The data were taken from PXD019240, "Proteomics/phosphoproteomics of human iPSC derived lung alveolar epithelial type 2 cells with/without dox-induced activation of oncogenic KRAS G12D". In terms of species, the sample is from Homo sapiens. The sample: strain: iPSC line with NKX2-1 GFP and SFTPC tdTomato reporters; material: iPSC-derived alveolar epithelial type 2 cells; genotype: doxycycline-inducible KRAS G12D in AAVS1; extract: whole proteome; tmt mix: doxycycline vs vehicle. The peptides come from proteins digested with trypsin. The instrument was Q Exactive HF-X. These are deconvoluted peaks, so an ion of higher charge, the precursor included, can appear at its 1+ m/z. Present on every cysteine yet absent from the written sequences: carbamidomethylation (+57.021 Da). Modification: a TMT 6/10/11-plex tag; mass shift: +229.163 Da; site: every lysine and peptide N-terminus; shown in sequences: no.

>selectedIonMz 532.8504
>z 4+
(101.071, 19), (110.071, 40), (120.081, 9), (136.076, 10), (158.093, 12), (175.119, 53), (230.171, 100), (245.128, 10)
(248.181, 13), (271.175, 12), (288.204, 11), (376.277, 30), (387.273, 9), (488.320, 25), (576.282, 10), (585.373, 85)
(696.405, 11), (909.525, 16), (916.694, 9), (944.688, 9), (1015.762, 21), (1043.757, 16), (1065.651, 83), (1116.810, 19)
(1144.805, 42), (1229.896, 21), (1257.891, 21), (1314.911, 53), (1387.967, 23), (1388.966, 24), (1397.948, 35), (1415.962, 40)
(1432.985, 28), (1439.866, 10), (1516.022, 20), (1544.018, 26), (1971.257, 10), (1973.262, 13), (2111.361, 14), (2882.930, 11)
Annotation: 175.119 is y1 | 288.204 is y2 | 387.273 is y3 | 488.320 is y4 | 585.373 is y5 | 944.688 is b2 | 1043.757 is b3 | 1144.805 is b4 | 1257.891 is b5 | 1314.911 is b6 | 1415.962 is b7 | 1544.018 is b8 | 158.093 is y1-17 | 271.175 is y2-17 | 696.405 is y6-17 | 1397.948 is b7-18 | 916.694 is a2 | 1015.762 is a3 | 1116.810 is a4 | 1229.896 is a5 | 1387.967 is a7 | 1516.022 is a8 | 101.071 is immonium Q | 230.171 is intact tag | 1388.966 is a7 iso1
Proposed peptide: KKVTLGTQPTVLR
Probability correct: 99%
Alternatives: nothing close
Modified residues: only the fixed ones; Calculated monoisotopic mass: 2127.3712 Da; Precursor error: +0.6 ppm; Matched intensity: 70%; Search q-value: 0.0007